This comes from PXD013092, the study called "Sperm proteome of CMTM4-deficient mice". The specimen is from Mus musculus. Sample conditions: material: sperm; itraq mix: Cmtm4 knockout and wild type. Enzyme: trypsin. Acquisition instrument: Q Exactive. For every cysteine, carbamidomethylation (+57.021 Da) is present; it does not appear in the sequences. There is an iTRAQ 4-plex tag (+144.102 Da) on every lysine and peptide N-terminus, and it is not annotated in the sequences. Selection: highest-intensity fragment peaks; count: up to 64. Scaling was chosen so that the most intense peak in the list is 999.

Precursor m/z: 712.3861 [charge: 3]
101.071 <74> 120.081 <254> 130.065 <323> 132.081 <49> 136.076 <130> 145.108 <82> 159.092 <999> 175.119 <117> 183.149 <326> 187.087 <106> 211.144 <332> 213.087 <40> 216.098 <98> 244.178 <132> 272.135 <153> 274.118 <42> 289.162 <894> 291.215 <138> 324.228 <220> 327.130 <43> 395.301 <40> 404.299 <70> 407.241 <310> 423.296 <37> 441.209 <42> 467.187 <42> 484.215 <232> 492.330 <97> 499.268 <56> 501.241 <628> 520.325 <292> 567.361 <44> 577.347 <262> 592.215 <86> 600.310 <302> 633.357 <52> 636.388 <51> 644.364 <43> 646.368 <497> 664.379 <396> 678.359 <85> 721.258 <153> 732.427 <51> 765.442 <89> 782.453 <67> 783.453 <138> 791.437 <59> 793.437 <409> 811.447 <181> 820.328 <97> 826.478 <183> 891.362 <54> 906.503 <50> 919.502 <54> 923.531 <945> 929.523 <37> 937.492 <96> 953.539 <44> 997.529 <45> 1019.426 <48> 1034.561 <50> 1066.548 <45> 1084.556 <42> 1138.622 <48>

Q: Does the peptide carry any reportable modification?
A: Nope.

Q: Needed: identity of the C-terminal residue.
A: R, that is, arginine.

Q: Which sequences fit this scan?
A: {"VYIGSFWSQPLLVPDNR": "high, 99%"}

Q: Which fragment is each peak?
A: y1 175.119; y2 289.162; y4 501.241; y5 600.310; y7 826.478; y8 923.531; y10 1138.622; b1 244.178; b2 407.241; b3 520.325; b4 577.347; b5 664.379; b6 811.447; b7 997.529; b8 1084.556; y2-NH3 272.135; y4-NH3 484.215; y8-NH3 906.503; y9-NH3 1034.561; y16-H2O++ 937.492; b5-H2O 646.368; b6-H2O 793.437; b8-H2O 1066.548; a3 492.330; a5 636.388; a6 783.453; PL-CO internal 183.149; PL internal 211.144; PD internal 213.087; SQ internal 216.098; WS internal 274.118; PLL internal 324.228; PDN internal 327.130; PLLV internal 423.296; imm Q 101.071; imm F 120.081; imm Y 136.076; imm W 159.092; intact tag 145.108

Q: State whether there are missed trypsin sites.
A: None were missed.